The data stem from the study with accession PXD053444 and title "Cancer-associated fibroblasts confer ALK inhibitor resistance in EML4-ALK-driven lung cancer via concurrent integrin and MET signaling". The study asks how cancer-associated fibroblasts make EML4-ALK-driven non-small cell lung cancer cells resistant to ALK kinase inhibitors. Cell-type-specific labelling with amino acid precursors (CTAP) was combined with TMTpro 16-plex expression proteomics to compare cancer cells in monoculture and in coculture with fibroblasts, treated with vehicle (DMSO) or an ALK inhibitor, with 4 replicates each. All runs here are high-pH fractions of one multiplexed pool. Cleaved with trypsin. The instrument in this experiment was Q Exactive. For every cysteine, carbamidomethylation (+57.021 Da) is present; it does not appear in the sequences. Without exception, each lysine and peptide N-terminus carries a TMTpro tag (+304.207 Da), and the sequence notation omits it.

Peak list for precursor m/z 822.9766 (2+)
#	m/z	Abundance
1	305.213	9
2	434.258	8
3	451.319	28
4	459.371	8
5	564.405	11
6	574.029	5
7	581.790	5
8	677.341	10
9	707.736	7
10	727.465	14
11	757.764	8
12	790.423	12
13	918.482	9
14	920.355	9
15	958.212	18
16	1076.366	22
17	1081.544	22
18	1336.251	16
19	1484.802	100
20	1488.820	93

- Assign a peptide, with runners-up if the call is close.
  ENELQYLK
Estimated confidence: 99%

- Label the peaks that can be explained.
  305.213 (tag ion); 434.258 (b1); 451.319 (y1); 564.405 (y2); 677.341 (b3); 727.465 (y3); 790.423 (b4); 918.482 (b5); 1081.544 (b6)

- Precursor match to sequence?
  m/z calculated: 822.9763. Resulting error: +0.4 ppm.

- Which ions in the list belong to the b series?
  b1, b3, b4, b5 and b6.

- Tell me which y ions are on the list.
  y1, y2 and y3.

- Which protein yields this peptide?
  TRIO and F-actin-binding protein (TRIOBP, Q9H2D6), residues 2290 to 2297.